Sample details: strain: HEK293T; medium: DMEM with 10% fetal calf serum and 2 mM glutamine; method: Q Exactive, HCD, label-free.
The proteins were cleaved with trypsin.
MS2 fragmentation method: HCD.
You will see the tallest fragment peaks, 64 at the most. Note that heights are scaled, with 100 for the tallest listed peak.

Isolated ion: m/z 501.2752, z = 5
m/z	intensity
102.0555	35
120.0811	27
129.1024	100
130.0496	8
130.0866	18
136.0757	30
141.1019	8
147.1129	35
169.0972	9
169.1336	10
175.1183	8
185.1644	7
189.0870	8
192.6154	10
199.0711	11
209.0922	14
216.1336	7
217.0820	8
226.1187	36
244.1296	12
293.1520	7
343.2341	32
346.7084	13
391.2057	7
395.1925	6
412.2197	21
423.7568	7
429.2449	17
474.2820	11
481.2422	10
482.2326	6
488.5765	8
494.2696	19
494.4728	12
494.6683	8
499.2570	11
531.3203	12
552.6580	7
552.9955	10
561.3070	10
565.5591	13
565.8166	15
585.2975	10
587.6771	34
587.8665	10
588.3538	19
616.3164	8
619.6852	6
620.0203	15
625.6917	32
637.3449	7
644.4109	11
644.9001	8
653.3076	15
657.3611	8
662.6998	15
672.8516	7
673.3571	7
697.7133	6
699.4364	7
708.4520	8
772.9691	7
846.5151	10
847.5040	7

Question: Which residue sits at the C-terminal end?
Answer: Lysine, i.e. K.

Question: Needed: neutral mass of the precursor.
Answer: 2501.340 Da; that is (m/z − 1.00728) times 5.

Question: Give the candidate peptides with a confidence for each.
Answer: DKPASENSEEKLISKFDKLPVK (almost certain)

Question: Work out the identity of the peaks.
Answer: 102.0555 Imm-E, 120.0811 Imm-F, 129.1024 y1-H2O, 130.0866 y1-NH3, 147.1129 y1, 216.1336 a2, 226.1187 b2-H2O, 244.1296 b2, 343.2341 y3, 395.1925 b4-NH3, 412.2197 b4, 423.7568 y7^2, 481.2422 b13^3, 482.2326 b5-NH3, 499.2570 b5, 531.3203 y9^2, 587.6771 y15^3, 587.8665 y10^2, 625.6917 y16^3, 644.4109 y11^2, 697.7133 y18^3, 699.4364 y6, 708.4520 y12^2, 772.9691 y13^2, 846.5151 y7

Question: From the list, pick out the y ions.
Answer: y1, y3, y6, y7, y9, y10, y11, y12, y13, y15, y16 and y18.

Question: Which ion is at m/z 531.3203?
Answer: m/z: 531.3203 | Ion: y9^2 | Description: the last 9 residues (SKFDKLPVK), charge 2+

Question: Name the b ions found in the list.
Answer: b2, b4, b5 and b13.